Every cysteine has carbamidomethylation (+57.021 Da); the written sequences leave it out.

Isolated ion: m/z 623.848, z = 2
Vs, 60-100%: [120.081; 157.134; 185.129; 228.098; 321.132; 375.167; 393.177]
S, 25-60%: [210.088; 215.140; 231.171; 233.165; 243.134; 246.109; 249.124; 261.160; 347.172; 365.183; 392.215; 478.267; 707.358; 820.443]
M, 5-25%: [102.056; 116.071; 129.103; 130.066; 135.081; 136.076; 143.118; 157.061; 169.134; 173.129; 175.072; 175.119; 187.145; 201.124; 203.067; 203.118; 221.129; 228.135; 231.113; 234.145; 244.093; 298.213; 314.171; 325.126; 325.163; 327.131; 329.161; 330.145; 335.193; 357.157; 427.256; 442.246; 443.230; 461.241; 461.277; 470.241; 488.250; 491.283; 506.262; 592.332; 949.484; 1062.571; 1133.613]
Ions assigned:
ion	m/z
b(2)+	185.129
internal GTS-H2O	228.098
a(2)+	157.134
y(8)+	820.443
internal GTS	246.109
y(7)+	707.358
y(4)+	392.215
y(1)-H2O+	129.103
y(9)+	949.484
internal ALE	314.171
b(3)+	298.213
y(6)+	592.332
y(10)+	1062.571
y(2)+	234.145
b(4)+	427.256
y(3)+	335.193
y(5)+	491.283
y(11)+	1133.613
immonium E	102.056
Match: LALELDTVGTSK
Probability: 0.99
Calculated mass: 1245.6816 Da
Explained intensity: 34%
Bonds covered: 10 of 11
Species: Mus musculus
Specificity: one end was not made by the enzyme

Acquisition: The specimen is from Mus musculus. Proteins were subjected to digestion with trypsin. Instrument used: Q Exactive HF. The software merged each recognised isotope cluster into one peak at charge 1.